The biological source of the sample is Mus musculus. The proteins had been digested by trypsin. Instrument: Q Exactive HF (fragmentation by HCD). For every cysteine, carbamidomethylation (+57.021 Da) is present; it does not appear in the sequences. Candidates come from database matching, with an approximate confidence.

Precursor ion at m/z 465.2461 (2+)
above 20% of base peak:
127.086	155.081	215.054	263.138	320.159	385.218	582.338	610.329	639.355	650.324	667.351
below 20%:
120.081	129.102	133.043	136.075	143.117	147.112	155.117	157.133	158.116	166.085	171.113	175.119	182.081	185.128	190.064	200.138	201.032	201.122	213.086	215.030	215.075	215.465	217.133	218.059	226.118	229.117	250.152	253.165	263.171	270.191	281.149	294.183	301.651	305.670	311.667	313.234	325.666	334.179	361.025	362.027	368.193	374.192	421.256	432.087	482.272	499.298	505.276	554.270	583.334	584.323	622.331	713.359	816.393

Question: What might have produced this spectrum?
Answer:
- IRDPQGPF (confident, 99%)

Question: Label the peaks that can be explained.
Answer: 263.14 [y2]; 667.35 [b6]; 610.33 [b5]; 155.08 [GP internal]; 650.32 [b6-NH3]; 127.09 [GP-CO internal]; 385.22 [b3]; 582.34 [a5]; 320.16 [y3]; 639.36 [a6]; 325.67 [b6-NH3++]; 253.17 [b2-NH3]; 120.08 [imm. F]; 270.19 [b2]; 334.18 [b6++]; 374.19 [b7-NH3++]; 166.09 [y1]; 816.39 [y7]; 305.67 [b5++]; 482.27 [b4]; 213.09 [DP internal]; 226.12 [PQ internal]; 368.19 [b3-NH3]

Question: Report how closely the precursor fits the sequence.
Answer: Calculated m/z 465.2456 implies an error of +1.1 ppm.

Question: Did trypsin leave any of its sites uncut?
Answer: 1 in total, after R2.